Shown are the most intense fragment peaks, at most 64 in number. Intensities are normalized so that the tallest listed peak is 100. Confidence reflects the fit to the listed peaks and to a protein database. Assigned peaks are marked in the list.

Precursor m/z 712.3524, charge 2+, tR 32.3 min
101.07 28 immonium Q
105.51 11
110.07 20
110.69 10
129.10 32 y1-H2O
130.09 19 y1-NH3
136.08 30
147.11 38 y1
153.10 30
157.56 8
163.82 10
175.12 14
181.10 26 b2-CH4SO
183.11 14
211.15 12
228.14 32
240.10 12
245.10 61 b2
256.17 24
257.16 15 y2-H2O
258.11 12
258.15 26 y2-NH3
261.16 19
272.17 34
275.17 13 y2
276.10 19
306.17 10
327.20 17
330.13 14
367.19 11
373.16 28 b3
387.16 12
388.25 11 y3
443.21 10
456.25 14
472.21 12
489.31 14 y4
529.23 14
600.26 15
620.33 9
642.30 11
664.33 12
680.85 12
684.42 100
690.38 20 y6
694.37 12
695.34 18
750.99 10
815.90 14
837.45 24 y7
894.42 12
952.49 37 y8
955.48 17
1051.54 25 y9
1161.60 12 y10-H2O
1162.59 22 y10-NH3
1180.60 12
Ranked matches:
1) PM[Oxidation]QVDFSNTLQK (0.99)
PTMs: oxidation on M2
Theoretical neutral mass: 1422.6813 Da
Error: +6.3 ppm
Bonds covered: 9 of 11
From protein: 2-isopropylmalate synthase 2, mitochondrial (LEU9, Q12166)
Species: Saccharomyces cerevisiae
Neutral mass: 1422.690 Da
Residues whose order the peaks leave open: P1-M2, S7-N8

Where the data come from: Sample species: Saccharomyces cerevisiae. Proteins were cut into peptides with trypsin. Fragmentation was done with HCD.